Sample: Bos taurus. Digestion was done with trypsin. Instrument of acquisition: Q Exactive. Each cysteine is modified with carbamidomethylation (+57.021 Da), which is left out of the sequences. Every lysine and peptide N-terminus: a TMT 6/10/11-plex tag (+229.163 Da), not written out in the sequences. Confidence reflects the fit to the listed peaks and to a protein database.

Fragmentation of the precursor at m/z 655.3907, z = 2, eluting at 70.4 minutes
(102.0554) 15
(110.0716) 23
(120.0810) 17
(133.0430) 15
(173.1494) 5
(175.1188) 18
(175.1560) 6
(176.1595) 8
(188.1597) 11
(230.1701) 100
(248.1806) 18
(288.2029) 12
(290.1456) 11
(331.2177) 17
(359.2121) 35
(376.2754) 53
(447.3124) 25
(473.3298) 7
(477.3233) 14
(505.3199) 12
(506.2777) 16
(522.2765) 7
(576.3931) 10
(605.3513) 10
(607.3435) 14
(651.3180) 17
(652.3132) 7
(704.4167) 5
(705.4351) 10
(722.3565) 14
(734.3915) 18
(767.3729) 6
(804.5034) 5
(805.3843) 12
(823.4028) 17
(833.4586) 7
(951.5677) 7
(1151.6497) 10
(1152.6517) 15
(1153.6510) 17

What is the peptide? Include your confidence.
* FEVEVTK (0.90)
* EFVEVTK (0.10)
The peaks leave doubt about the order of one residue pair.

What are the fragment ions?
- y1+, 376.28
- y2+, 477.32
- y3+, 576.39
- y4+, 705.44
- y5+, 804.50
- b2+, 506.28
- b3+, 605.35
- b4+, 734.39
- b5+, 833.46
- immonium E, 102.06
- immonium F, 120.08
- whole tag, 230.17
Further peaks fit a co-eluting peptide: EYEATLEECCAK (3+), giving y2+ 447.31, b2+ 522.28, y3+ 607.34, b3+ 651.32, b4+ 722.36, y4+ 767.37, b5+ 823.40